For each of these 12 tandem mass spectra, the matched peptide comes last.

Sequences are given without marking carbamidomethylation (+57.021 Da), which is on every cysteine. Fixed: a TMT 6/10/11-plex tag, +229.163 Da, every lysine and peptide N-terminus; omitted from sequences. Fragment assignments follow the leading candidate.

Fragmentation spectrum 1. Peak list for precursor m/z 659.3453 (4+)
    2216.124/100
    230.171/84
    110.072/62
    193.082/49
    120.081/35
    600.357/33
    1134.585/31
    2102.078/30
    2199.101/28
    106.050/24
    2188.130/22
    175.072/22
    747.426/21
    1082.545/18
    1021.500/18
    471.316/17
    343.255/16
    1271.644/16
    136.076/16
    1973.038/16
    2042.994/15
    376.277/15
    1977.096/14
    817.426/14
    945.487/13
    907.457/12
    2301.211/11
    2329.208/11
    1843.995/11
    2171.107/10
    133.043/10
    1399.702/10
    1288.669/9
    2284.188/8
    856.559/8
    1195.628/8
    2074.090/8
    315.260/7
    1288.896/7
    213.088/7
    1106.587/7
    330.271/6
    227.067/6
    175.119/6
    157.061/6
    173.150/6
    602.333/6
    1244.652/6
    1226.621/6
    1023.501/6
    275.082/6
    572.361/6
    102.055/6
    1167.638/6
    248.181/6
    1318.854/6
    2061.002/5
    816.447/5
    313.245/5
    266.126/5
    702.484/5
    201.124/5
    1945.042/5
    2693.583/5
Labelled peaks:
mz,ion
106.05,y(1) +S
193.08,y(2) +S
343.26,b(1) +I
471.32,b(2) +Q
600.36,b(3) +E
747.43,b(4) +F
907.46,b(5) +C
1021.50,b(6) +N
1134.59,b(7) +L
1271.64,b(8) +H
1399.70,b(9) +Q
1844.00,b(11) +SK
1973.04,b(12) +E
2102.08,b(13) +E
2216.12,b(14) +N
2329.21,b(15) +L
175.07,y(2)-H2O
2199.10,b(14)-NH3
315.26,a(1)
572.36,a(3)
1106.59,a(7)
1945.04,a(12)
2074.09,a(13)
2188.13,a(14)
2301.21,a(15)
201.12,internal IS
266.13,internal HQ
275.08,internal CN
102.06,immonium E
110.07,immonium H
120.08,immonium F
133.04,immonium C(cam)
230.17,whole tag
Sequence: IQEFCNLHQSKEENLISS
Posterior probability: 99%

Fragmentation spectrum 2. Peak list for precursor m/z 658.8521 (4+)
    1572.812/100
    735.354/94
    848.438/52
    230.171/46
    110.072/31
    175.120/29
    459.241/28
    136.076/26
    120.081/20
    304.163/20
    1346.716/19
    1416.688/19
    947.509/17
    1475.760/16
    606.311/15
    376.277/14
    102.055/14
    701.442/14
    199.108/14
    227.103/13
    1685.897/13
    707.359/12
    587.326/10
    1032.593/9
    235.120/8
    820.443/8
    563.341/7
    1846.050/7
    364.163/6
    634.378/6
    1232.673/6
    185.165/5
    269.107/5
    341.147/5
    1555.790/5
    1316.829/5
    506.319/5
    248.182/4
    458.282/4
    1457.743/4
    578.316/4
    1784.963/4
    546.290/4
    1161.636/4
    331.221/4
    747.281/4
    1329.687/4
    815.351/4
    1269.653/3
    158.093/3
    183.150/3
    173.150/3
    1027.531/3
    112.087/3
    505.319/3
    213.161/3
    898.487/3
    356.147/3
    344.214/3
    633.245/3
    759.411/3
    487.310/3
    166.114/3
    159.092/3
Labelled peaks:
mz,ion
175.12,y(1) +R
304.16,y(2) +E
546.29,y(4) +LE
1032.59,y(6) +KE
1161.64,y(7) +E
1232.67,y(8) +A
1346.72,y(9) +N
1475.76,y(10) +E
1572.81,y(11) +P
1685.90,y(12) +L
1784.96,y(13) +V
344.21,b(1) +N
459.24,b(2) +D
606.31,b(3) +F
735.35,b(4) +E
848.44,b(5) +I
947.51,b(6) +V
158.09,y(1)-NH3
1329.69,y(9)-NH3
1457.74,y(10)-H2O
1555.79,y(11)-NH3
1269.65,b(9)-NH3
578.32,a(3)
707.36,a(4)
820.44,a(5)
185.17,internal IV-CO
199.11,internal PE-CO
213.16,internal IV
227.10,internal PE
341.15,internal PEN
487.31,internal EK
898.49,internal PENAEK
102.06,immonium E
112.09,immonium R-NH3
120.08,immonium F
230.17,whole tag
Sequence: NDFEIVLPENAEKELEER
Posterior probability: 99%

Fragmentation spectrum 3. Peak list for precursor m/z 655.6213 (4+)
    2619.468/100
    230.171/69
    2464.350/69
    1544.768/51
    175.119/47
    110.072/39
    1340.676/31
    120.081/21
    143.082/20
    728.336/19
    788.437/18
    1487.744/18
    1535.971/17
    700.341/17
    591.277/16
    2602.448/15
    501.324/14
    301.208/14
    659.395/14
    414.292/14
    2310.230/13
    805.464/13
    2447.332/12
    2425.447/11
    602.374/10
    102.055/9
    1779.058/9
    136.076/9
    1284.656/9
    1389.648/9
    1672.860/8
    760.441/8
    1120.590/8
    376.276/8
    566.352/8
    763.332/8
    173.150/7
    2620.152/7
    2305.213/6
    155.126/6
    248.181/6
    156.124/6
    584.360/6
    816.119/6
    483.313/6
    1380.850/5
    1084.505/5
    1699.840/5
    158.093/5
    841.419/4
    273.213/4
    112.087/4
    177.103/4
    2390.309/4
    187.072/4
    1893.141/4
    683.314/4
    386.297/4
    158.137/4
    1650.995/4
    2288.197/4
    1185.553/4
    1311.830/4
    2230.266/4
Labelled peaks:
mz,ion
175.12,y(1) +R
1535.97,y(8)
1651.00,y(9) +D
1779.06,y(10) +Q
2230.27,y(14)
591.28,b(3) +CSN
728.34,b(4) +H
841.42,b(5) +L
1084.51,b(7) +QD
158.09,y(1)-NH3
700.34,a(4)
2619.47,prec
102.06,immonium E
110.07,immonium H
112.09,immonium R-NH3
136.08,immonium Y
230.17,whole tag
Sequence: CSNHLQDKIQKLYER
Posterior probability: 99%

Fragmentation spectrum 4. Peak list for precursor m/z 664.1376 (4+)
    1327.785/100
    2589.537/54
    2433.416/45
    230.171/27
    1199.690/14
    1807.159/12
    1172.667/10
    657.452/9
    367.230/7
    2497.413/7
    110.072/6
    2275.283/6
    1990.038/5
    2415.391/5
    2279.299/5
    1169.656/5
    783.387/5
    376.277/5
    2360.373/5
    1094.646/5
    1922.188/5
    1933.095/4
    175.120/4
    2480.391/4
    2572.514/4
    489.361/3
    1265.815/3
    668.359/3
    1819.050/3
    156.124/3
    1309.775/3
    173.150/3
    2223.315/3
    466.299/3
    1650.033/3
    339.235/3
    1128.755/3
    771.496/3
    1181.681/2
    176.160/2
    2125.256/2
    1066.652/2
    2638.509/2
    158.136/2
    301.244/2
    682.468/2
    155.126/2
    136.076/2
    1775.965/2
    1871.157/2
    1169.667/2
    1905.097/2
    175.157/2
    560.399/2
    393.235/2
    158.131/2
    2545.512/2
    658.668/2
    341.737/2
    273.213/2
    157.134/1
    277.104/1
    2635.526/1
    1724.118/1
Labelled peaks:
mz,ion
376.28,y(1) +K
489.36,y(2) +L
560.40,y(3) +A
657.45,y(4) +P
771.50,y(5) +N
1128.76,y(6) +K
1265.82,y(7) +H
1724.12,y(9) +KT
1871.16,y(10) +M[+15.9949]
367.23,b(1) +H
466.30,b(2) +V
668.36,b(4) +SD
783.39,b(5) +D
1807.16,y(10)-CH4SO
1922.19,y(11)-CH4SO
2223.32,y(14)-CH4SO
1819.05,b(10)-CH4SO
1933.10,b(11)-CH4SO
339.24,a(1)
110.07,immonium H
230.17,whole tag
Sequence: HVSDDM[+15.9949]KTHKNPALK
Posterior probability: 90%

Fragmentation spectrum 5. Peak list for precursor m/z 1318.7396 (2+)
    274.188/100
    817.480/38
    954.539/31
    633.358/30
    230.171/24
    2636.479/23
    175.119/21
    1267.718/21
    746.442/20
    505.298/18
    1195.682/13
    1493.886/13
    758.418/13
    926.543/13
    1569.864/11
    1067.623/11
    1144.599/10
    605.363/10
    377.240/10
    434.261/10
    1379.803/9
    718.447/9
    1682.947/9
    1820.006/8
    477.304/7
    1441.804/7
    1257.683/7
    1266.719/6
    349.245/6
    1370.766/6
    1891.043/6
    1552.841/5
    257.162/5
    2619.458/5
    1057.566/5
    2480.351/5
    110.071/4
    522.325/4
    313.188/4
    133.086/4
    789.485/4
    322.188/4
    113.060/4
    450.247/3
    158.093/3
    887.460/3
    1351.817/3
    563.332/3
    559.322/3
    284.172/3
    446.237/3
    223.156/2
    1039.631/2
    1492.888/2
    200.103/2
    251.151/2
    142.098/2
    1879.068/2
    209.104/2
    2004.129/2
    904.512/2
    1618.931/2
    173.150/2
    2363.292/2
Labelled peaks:
mz,ion
175.12,y(1) +R
274.19,y(2) +V
446.24,y(4) +GD
559.32,y(5) +L
758.42,y(7) +AQ
887.46,y(8) +E
1057.57,y(10) +GI
1144.60,y(11) +S
1257.68,y(12) +I
1370.77,y(13) +L
1441.80,y(14) +A
1569.86,y(15) +Q
1682.95,y(16) +I
1820.01,y(17) +H
1891.04,y(18) +A
2004.13,y(19) +L
377.24,b(1) +F
434.26,b(2) +G
505.30,b(3) +A
633.36,b(4) +Q
746.44,b(5) +L
817.48,b(6) +A
954.54,b(7) +H
1067.62,b(8) +I
1195.68,b(9) +Q
1266.72,b(10) +A
1379.80,b(11) +L
1492.89,b(12) +I
1879.07,b(16)
2363.29,b(21)
158.09,y(1)-NH3
257.16,y(2)-NH3
1552.84,y(15)-NH3
1618.93,b(14)-H2O
349.25,a(1)
477.30,a(3)
605.36,a(4)
718.45,a(5)
789.49,a(6)
926.54,a(7)
1039.63,a(8)
1351.82,a(11)
2636.48,prec
200.10,internal AQ
209.10,internal AH
223.16,internal HI-CO
251.15,internal HI
313.19,internal AQL
322.19,internal LAH
450.25,internal QLAH
110.07,immonium H
230.17,whole tag
Sequence: FGAQLAHIQALISGIEAQLGDVR
Posterior probability: 99%

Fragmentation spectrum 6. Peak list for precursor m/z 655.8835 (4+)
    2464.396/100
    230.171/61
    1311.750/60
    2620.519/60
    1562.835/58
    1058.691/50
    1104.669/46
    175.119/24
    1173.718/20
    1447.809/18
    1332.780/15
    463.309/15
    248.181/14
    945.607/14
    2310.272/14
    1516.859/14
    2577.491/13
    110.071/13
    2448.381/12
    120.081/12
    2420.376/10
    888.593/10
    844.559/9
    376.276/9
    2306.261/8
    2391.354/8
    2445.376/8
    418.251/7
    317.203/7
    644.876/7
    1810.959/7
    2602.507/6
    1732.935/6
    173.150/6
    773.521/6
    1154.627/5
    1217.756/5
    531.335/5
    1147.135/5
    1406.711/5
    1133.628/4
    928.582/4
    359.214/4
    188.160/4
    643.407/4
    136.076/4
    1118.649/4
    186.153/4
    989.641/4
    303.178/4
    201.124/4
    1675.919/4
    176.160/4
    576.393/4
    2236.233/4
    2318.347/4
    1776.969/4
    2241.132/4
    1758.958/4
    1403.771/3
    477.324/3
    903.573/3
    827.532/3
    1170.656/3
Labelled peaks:
mz,ion
175.12,y(1) +R
303.18,y(2) +Q
773.52,y(4) +LK
844.56,y(5) +A
945.61,y(6) +T
1058.69,y(7) +I
1173.72,y(8) +D
644.88,y(9)^2+ +D
1403.77,y(10) +D
1516.86,y(11) +L
1732.94,y(13) +TD
317.20,b(1) +S
418.25,b(2) +T
531.34,b(3) +I
888.59,b(4) +K
989.64,b(5) +T
1104.67,b(6) +D
1217.76,b(7) +L
1332.78,b(8) +D
1447.81,b(9) +D
1562.84,b(10) +D
1675.92,b(11) +I
1776.97,b(12) +T
2318.35,b(15) +ALK
643.41,y(3)-NH3
827.53,y(5)-NH3
928.58,y(6)-NH3
1758.96,b(12)-H2O
2620.52,prec
230.17,whole tag
Sequence: STIKTDLDDDITALKQR
Posterior probability: 99%

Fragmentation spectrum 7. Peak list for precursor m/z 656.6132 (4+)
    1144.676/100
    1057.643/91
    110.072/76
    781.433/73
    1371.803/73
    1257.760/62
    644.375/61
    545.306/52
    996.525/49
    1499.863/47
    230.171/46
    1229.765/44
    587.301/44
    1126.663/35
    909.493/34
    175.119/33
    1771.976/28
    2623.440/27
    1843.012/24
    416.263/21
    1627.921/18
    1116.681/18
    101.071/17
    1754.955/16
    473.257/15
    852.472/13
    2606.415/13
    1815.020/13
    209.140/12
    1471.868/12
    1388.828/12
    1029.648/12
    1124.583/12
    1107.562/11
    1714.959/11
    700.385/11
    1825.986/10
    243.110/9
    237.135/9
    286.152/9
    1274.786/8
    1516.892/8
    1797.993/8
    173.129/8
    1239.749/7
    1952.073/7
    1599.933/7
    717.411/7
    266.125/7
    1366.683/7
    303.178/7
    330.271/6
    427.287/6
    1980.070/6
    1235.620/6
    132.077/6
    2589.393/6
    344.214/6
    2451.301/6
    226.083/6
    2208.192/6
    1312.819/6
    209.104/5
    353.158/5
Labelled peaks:
mz,ion
175.12,y(1) +R
303.18,y(2) +Q
416.26,y(3) +L
545.31,y(4) +E
644.38,y(5) +V
781.43,y(6) +H
852.47,y(7) +A
909.49,y(8) +G
996.53,y(9) +S
1124.58,y(10) +Q
1366.68,y(12) +NQ
344.21,b(2) +GG
473.26,b(3) +E
587.30,b(4) +N
700.39,b(5) +I
1057.64,b(6) +K
1144.68,b(7) +S
1257.76,b(8) +I
1371.80,b(9) +N
1499.86,b(10) +Q
1627.92,b(11) +Q
1714.96,b(12) +S
1771.98,b(13) +G
1843.01,b(14) +A
1980.07,b(15) +H
2208.19,b(17) +VE
286.15,y(2)-NH3
1107.56,y(10)-NH3
1235.62,y(11)-NH3
1126.66,b(7)-H2O
1239.75,b(8)-H2O
1754.96,b(13)-NH3
1825.99,b(14)-NH3
1029.65,a(6)
1116.68,a(7)
1229.77,a(8)
1471.87,a(10)
1599.93,a(11)
1815.02,a(14)
1952.07,a(15)
2623.44,prec
209.10,internal AH
209.14,internal HV-CO
237.14,internal HV
243.11,internal NQ
266.13,internal GAH
353.16,internal SGAH
101.07,immonium Q
110.07,immonium H
230.17,whole tag
Sequence: GGENIKSINQQSGAHVELQR
Posterior probability: 99%

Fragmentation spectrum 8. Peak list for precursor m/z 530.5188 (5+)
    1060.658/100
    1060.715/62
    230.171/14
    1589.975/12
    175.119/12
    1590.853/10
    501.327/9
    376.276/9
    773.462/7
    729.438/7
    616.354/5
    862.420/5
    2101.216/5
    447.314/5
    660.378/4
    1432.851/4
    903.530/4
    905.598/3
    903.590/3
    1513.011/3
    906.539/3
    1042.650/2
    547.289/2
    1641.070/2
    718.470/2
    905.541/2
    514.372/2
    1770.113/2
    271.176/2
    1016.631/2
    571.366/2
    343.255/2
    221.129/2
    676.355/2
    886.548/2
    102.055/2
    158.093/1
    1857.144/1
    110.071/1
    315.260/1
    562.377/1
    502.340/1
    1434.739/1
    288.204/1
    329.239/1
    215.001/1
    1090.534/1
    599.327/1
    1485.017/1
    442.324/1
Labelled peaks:
mz,ion
376.28,y(1) +K
447.31,y(2) +A
329.24,b(1) +V
442.32,b(2) +L
571.37,b(3) +E
1513.01,b(7)
1641.07,b(8) +Q
1770.11,b(9) +E
1857.14,b(10) +S
2101.22,b(12) +ED
1485.02,a(7)
102.06,immonium E
230.17,whole tag
Sequence: VLELNKKQESEDTAK
Posterior probability: 90%

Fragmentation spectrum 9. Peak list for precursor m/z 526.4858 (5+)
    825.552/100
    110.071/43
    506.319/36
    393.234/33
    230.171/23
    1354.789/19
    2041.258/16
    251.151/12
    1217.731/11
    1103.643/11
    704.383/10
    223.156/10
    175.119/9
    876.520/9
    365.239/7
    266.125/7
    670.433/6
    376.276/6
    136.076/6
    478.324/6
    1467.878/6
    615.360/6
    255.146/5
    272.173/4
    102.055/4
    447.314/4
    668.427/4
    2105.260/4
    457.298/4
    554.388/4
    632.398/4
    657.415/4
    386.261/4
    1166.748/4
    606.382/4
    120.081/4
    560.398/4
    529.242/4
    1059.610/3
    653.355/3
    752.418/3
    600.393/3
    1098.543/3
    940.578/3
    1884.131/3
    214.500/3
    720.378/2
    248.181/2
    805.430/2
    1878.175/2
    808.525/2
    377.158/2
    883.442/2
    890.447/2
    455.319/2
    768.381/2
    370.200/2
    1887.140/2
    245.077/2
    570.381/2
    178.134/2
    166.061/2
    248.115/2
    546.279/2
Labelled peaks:
mz,ion
175.12,y(1) +R
272.17,y(2) +P
825.55,y(5) +PKV
940.58,y(6) +D
1103.64,y(7) +Y
393.23,b(1) +Y
506.32,b(2) +L
653.36,b(3) +M[+15.9949]
768.38,b(4) +D
255.15,y(2)-NH3
808.53,y(5)-NH3
704.38,b(4)-CH4SO
890.45,b(6)-CH4SO
1098.54,b(8)-CH4SO
365.24,a(1)
478.32,a(2)
223.16,internal HL-CO
245.08,internal DE
251.15,internal HL
266.13,internal GAH
455.32,internal PK
529.24,internal HIYD
554.39,internal PKV
102.06,immonium E
110.07,immonium H
136.08,immonium Y
230.17,whole tag
Sequence: YLM[+15.9949]DEGAHLHIYDPKVPR
Posterior probability: 99%

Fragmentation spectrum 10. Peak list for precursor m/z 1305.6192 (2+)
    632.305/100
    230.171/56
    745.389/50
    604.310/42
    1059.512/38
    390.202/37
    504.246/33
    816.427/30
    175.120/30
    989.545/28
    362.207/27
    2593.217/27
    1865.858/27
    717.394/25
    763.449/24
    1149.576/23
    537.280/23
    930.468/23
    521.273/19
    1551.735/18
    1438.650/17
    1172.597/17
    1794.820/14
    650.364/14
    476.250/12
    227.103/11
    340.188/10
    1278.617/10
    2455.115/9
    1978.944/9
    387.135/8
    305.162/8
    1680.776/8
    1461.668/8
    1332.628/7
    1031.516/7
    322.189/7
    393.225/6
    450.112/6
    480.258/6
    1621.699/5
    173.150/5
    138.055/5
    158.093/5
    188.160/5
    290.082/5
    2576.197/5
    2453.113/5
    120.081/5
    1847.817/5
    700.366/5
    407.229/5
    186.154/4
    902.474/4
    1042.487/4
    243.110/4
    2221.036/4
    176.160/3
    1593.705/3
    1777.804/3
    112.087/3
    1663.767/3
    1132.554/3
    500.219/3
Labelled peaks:
mz,ion
175.12,y(1) +R
322.19,y(2) +F
393.23,y(3) +A
480.26,y(4) +S
537.28,y(5) +G
650.36,y(6) +L
763.45,y(7) +L
989.55,y(9) +PE
1149.58,y(10) +C
1278.62,y(11) +E
1438.65,y(12) +C
1551.74,y(13) +L
1680.78,y(14) +E
1794.82,y(15) +N
1865.86,y(16) +A
1978.94,y(17) +I
2221.04,y(19) +NQ
390.20,b(1) +C
504.25,b(2) +N
632.31,b(3) +Q
745.39,b(4) +I
816.43,b(5) +A
930.47,b(6) +N
1059.51,b(7) +E
1172.60,b(8) +L
1332.63,b(9) +C
1461.67,b(10) +E
1621.70,b(11) +C
158.09,y(1)-NH3
305.16,y(2)-NH3
1132.55,y(10)-NH3
1777.80,y(15)-NH3
1042.49,b(7)-NH3
362.21,a(1)
476.25,a(2)
604.31,a(3)
717.39,a(4)
902.47,a(6)
1031.52,a(7)
1593.71,a(11)
227.10,internal PE
243.11,internal NQ
290.08,internal CE
340.19,internal PEL
387.14,internal ECP
450.11,internal CEC
500.22,internal CPEL
112.09,immonium R-NH3
120.08,immonium F
230.17,whole tag
Sequence: CNQIANELCECPELLGSAFR
Posterior probability: 99%

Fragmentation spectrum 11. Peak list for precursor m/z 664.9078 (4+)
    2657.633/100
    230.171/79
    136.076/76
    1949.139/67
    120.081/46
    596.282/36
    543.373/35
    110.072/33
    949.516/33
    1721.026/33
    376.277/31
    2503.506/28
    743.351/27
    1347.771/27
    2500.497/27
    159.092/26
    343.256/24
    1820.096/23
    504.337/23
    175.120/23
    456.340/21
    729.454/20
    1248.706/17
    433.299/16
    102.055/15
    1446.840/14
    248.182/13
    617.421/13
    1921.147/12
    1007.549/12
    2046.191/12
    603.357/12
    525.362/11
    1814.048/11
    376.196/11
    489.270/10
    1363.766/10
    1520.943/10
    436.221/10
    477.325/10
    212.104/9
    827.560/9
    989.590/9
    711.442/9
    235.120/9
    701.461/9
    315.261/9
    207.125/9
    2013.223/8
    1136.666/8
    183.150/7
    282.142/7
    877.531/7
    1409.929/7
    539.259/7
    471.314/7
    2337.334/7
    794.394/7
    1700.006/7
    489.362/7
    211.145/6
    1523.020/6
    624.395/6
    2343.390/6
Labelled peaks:
mz,ion
376.28,y(1) +K
433.30,y(2) +G
504.34,y(3) +A
617.42,y(4) +I
827.56,y(6) +PL
949.52,b(6)
1248.71,b(9) +SVI
1347.77,b(10) +V
1446.84,b(11) +V
603.36,b(3)-H2O
120.08,immonium F
230.17,whole tag
Sequence: MFLRGDSVIVVLRNPLIAGK
Posterior probability: 90%

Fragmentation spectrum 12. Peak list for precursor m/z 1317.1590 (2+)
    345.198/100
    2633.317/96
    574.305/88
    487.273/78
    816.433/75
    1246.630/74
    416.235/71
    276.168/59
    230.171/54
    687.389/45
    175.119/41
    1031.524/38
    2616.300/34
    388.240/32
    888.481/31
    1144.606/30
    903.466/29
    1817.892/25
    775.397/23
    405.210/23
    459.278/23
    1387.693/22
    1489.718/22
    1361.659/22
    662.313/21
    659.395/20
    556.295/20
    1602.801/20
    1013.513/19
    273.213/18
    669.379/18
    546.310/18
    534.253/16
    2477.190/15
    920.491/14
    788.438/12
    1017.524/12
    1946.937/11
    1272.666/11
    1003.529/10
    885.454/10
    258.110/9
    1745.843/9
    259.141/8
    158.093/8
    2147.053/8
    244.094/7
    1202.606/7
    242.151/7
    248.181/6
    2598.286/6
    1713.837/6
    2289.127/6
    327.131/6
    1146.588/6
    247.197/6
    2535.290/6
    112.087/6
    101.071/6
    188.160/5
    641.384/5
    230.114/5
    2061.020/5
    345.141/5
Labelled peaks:
mz,ion
175.12,y(1) +R
276.17,y(2) +T
405.21,y(3) +E
534.25,y(4) +E
662.31,y(5) +Q
775.40,y(6) +L
888.48,y(7) +L
1017.52,y(8) +E
1246.63,y(10) +TQ
1361.66,y(11) +D
1489.72,y(12) +Q
1602.80,y(13) +L
1817.89,y(15) +SQ
1946.94,y(16) +E
2147.05,y(18) +SL
2289.13,y(20) +AA
345.20,b(1) +D
416.24,b(2) +A
487.27,b(3) +A
574.31,b(4) +S
687.39,b(5) +L
816.43,b(6) +E
903.47,b(7) +S
1031.52,b(8) +Q
1144.61,b(9) +L
1272.67,b(10) +Q
1387.69,b(11) +D
1745.84,b(14) +TQE
158.09,y(1)-NH3
259.14,y(2)-NH3
1713.84,y(14)-NH3
556.30,b(4)-H2O
669.38,b(5)-H2O
885.45,b(7)-H2O
1013.51,b(8)-H2O
388.24,a(2)
459.28,a(3)
546.31,a(4)
659.40,a(5)
788.44,a(6)
1003.53,a(8)
2633.32,prec
230.11,internal TQ
242.15,internal QL
244.09,internal QD
258.11,internal QE
327.13,internal ESQ-H2O
345.14,internal ESQ
101.07,immonium Q
112.09,immonium R-NH3
230.17,whole tag
Sequence: DAASLESQLQDTQELLQEETR
Posterior probability: 99%

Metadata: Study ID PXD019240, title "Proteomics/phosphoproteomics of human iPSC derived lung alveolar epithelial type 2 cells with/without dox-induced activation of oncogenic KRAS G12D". The sample was sourced from Homo sapiens. Human iPSC-derived alveolar epithelial type 2 cells (iAEC2s) engineered with a doxycycline-inducible oncogenic KRAS G12D cassette were used to model the earliest events of lung adenocarcinoma initiation. Dox-exposed and vehicle-exposed cells were compared by TMT-labelled deep proteomics and phosphoproteomics; all eight samples were pooled in one TMT set, so every run holds both conditions. Digestion was done with trypsin. Instrument of acquisition: Q Exactive HF-X. The peak lists were processed by MaxQuant, which moves fragments of known charge to their 1+ m/z.